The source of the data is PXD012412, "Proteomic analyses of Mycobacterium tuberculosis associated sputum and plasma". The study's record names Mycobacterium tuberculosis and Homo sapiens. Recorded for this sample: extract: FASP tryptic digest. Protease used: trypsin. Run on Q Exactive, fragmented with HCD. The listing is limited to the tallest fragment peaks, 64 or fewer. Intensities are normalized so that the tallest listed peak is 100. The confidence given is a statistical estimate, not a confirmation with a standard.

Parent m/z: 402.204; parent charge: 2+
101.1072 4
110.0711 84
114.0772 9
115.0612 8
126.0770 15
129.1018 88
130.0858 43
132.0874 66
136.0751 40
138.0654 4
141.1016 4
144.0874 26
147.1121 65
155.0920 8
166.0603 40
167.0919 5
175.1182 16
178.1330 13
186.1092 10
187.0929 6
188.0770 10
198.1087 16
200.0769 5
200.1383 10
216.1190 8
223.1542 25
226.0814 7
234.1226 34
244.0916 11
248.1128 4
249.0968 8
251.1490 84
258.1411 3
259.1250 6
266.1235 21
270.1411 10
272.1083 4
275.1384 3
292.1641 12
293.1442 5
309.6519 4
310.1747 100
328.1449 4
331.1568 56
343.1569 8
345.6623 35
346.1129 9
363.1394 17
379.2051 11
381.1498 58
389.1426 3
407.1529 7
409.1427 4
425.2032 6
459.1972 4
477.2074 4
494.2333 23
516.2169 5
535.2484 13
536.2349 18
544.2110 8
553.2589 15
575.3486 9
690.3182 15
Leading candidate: GAHLN[+0.9840]YK, 45%; alternatively GALHN[+0.9840]YK, 30%; alternatively something else, 25%
Neutral mass: 802.393 Da
Assigned peaks, taking the likeliest candidate:
mz,ion
310.1747,y2
129.1018,y1-H2O
110.0711,imm H
147.1121,y1
130.0858,y1-NH3
136.0751,imm Y
494.2333,b5
266.1235,b3
292.1641,y2-H2O
379.2051,b4
425.2032,y3
101.1072,imm K
248.1128,b3-H2O
477.2074,b5-NH3